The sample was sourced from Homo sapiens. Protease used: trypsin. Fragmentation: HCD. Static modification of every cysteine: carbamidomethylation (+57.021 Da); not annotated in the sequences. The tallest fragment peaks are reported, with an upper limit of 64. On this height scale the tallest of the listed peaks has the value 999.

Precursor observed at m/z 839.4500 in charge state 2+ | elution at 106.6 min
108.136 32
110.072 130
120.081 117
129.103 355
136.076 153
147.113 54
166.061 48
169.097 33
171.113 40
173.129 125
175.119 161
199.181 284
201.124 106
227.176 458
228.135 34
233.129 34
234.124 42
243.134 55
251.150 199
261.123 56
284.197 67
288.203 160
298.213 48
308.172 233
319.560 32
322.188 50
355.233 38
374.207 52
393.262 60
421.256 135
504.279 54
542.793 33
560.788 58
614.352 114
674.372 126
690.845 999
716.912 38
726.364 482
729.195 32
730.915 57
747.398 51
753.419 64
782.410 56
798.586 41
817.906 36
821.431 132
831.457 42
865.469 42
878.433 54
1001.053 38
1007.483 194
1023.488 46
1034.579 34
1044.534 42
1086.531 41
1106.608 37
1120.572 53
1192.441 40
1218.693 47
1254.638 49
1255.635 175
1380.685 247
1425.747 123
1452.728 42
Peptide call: ILAPYLEMKDSEIR
Match probability: 0.99
Mods: none
Chemical formula: C75H124N18O23S
Precursor mass error: +2.8 ppm
Intensity explained: 52%
Protein: THO complex subunit 1 (THOC1, Q96FV9)
Taxon: Homo sapiens
Measured neutral mass: 1676.885 Da
Ion assignments:
- 175.119: y1
- 288.203: y2
- 504.279: y4
- 747.398: y6
- 878.433: y7
- 1007.483: y8
- 1120.572: y9
- 560.788: y9++
- 1380.685: y11
- 690.845: y11++
- 726.364: y12++
- 227.176: b2
- 298.213: b3
- 199.181: a2
- 169.097: internal AP
- 233.129: internal PY-CO
- 243.134: internal LE
- 261.123: internal PY
- 374.207: internal PYL
- 136.076: imm(Y)